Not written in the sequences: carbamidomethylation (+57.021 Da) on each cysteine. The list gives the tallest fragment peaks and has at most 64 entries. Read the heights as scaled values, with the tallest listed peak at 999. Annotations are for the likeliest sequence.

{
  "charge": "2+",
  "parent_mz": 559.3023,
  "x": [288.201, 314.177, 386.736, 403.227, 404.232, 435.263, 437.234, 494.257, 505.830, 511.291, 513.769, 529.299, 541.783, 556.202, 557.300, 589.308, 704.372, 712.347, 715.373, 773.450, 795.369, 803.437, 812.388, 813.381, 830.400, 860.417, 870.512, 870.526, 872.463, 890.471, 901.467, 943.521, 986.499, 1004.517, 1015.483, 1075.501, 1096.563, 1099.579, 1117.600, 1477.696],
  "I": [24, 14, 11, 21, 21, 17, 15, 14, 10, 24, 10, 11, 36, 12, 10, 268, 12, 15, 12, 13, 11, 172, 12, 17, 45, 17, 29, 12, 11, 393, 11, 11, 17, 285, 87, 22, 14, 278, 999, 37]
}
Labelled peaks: y2 at 288.201, y3 at 403.227, b4-H2O at 511.291, b4 at 529.299, y4 at 589.308, b5 at 715.373, y5 at 803.437, b6-H2O at 812.388, b6-NH3 at 813.381, b6 at 830.400, y6-H2O at 872.463, y6 at 890.471, y7-H2O at 986.499, y7 at 1004.517, precursor at 1117.600
Proposed peptide: LNSK[+86.0368]WDLR
ID confidence: high
PTMs: hydroxyisobutyrylation on K4 | Formula: C50H80N14O15 | Monoisotopic mass: 1116.5928 Da | Share of listed intensity explained: 76% | Backbone bonds with an ion: 6 of 7 | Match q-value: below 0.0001 | Stretches of unproven order: L7-R8

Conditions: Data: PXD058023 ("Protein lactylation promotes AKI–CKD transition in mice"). The material is from Mus musculus. The proteins underwent trypsin digestion. The measurements were made on timsTOF Pro. The software merged each recognised isotope cluster into one peak at charge 1.